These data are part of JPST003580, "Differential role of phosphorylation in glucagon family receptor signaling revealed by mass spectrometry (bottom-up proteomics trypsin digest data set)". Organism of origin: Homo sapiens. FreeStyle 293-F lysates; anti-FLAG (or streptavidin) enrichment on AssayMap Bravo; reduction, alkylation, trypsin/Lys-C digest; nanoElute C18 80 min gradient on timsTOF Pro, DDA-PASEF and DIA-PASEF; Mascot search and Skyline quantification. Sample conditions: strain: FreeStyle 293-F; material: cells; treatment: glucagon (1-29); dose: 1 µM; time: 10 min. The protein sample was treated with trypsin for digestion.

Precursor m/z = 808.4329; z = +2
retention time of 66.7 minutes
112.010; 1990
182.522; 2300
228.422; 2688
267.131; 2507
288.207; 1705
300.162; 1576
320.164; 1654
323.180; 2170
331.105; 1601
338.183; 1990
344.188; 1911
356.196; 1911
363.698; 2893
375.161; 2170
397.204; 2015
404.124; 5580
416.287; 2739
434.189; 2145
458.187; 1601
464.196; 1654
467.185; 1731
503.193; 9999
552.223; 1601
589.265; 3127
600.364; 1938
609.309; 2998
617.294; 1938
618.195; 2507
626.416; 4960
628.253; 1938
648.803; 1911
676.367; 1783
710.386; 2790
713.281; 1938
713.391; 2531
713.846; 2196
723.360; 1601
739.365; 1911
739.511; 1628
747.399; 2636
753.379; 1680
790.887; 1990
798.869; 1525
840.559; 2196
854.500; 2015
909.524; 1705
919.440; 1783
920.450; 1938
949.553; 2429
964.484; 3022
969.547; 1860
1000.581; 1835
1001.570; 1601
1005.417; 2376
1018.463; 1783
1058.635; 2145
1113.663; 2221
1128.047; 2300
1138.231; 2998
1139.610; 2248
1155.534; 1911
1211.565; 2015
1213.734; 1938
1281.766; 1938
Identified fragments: y4 (416.287), y6 +PL (626.416), y7 +L (739.511), y8 +T (840.559), y9 +C[Carbamidomethyl] (1000.581), y10 +L (1113.663), b3 +[Carbamidomethyl]-C[Carbamidomethyl]DA (404.124), b4 +V (503.193)
Match: [Carbamidomethyl]-C[Carbamidomethyl]DAVLC[Carbamidomethyl]TLPLGVLK
Probability correct: 75%